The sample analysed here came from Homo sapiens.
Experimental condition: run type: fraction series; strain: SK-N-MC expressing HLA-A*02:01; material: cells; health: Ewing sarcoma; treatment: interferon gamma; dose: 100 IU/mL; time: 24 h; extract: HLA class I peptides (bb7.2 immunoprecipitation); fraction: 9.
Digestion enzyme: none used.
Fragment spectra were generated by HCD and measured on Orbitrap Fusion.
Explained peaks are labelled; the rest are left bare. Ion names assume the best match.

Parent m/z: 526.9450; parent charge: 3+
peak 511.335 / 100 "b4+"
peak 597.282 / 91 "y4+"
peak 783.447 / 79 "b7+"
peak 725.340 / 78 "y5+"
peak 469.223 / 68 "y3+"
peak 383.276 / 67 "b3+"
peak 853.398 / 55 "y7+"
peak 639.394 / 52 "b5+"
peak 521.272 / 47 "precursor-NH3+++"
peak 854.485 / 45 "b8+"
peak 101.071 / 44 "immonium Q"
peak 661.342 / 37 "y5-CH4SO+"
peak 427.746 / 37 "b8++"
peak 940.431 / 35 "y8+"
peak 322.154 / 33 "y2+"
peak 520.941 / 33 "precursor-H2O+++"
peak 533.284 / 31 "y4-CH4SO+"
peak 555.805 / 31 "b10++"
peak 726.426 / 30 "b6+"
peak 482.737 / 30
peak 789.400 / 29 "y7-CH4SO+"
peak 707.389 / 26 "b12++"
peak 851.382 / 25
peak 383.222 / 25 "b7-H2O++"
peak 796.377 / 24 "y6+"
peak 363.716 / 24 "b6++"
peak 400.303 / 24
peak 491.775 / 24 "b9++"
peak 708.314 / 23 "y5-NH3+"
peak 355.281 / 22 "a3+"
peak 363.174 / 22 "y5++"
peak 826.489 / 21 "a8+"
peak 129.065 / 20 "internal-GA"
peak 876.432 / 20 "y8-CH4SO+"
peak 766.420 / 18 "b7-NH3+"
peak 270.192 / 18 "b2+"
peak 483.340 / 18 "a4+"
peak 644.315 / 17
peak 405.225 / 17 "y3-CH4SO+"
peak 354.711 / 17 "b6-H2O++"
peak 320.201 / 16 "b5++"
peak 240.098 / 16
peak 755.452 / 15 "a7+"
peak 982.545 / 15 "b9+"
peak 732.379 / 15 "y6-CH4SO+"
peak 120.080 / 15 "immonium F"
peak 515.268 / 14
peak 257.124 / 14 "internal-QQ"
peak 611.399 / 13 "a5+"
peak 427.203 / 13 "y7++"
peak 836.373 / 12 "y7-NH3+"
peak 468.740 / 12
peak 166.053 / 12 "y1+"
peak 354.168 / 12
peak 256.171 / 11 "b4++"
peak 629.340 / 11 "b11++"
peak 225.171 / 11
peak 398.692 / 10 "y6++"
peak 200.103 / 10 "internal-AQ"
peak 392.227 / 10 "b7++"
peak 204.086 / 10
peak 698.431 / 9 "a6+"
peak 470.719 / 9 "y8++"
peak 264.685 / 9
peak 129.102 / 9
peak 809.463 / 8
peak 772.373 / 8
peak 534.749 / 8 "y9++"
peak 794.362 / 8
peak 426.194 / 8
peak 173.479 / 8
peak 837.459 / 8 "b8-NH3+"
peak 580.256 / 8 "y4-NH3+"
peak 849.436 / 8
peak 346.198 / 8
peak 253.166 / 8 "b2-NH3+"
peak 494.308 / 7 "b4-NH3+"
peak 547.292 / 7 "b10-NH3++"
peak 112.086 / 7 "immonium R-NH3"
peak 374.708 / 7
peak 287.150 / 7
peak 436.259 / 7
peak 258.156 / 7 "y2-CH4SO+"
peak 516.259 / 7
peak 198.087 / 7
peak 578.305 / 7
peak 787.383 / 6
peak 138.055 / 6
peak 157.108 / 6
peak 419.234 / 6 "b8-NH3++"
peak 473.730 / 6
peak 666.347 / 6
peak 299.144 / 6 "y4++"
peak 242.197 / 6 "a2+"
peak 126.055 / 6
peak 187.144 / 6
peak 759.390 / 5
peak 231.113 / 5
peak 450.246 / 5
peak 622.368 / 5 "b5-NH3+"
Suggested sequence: RLLQQSGAQQFRM(ox) (99%)
PTMs: oxidation on M13; Elemental formula: C66H111N23O20S; Calculated monoisotopic mass: 1577.8096 Da; Error: +2.2 ppm; Explained intensity: 83%; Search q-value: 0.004; Order taken from the database: R1-L2